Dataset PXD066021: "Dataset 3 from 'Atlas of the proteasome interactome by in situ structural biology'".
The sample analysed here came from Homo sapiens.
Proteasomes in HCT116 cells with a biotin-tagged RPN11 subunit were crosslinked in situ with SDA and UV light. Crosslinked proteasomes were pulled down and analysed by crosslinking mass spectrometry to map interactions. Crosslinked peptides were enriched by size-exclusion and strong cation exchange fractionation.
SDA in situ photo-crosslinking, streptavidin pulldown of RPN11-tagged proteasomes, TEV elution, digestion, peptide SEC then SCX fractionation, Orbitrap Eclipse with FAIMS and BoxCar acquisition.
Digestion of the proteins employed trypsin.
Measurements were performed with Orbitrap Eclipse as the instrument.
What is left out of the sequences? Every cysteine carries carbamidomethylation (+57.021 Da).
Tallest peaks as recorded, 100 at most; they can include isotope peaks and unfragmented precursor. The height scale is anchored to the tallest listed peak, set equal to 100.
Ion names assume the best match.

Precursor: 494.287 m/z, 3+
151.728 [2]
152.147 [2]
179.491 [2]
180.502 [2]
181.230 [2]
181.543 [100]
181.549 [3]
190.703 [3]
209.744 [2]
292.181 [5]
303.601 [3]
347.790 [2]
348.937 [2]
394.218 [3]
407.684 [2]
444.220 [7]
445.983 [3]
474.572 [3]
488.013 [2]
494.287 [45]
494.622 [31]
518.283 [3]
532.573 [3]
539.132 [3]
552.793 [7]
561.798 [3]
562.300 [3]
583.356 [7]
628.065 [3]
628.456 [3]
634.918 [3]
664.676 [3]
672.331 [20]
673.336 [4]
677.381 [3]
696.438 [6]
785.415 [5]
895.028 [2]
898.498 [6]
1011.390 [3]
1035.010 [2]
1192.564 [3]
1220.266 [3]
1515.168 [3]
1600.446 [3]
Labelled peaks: 494.29 parent+++, 494.62 parent+++ M+1, 672.33 b6, 444.22 b4, 583.36 y5, 552.79 b10-H2O++, 696.44 y6, 898.50 b8, 292.18 y5++, 785.42 b7, 673.34 b6 M+1, 518.28 b9++, 561.80 b10++, 562.30 b10++ M+1
Peptide call: REASIDILHSIVK
Probability: 99%
Modified residues: none
Formula: C65H113N19O20
Theoretical neutral mass: 1479.8409 Da
Bonds covered: 6 of 12
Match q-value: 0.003
Source protein: 26S proteasome non-ATPase regulatory subunit 11 (PSMD11, O00231)
Location: 20-32
Neutral mass: 1479.839 Da
Peptide ends: one end was not made by the enzyme
Stretches of unproven order: R1-S4, I5-D6, I11-K13